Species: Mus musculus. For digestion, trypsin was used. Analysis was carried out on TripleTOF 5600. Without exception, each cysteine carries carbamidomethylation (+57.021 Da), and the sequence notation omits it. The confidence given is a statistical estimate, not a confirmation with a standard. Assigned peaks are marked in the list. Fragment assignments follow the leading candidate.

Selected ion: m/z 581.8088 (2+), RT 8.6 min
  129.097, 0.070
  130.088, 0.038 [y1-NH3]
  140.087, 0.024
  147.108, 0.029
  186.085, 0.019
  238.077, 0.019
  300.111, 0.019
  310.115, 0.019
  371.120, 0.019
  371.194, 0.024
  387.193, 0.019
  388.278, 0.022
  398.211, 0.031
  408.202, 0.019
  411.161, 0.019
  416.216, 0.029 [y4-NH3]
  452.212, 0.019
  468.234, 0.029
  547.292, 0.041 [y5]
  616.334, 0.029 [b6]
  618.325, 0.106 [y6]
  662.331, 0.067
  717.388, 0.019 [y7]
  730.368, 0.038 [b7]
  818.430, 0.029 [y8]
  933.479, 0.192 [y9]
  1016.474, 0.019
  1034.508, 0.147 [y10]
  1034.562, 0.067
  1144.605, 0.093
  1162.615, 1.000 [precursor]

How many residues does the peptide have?
Its length is 11 residues.

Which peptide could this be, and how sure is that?
KTDTVANQGTK, confident

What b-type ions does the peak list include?
b6 and b7.

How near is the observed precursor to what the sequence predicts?
Referenced to the computed m/z of 581.8068, the error is +3.5 ppm.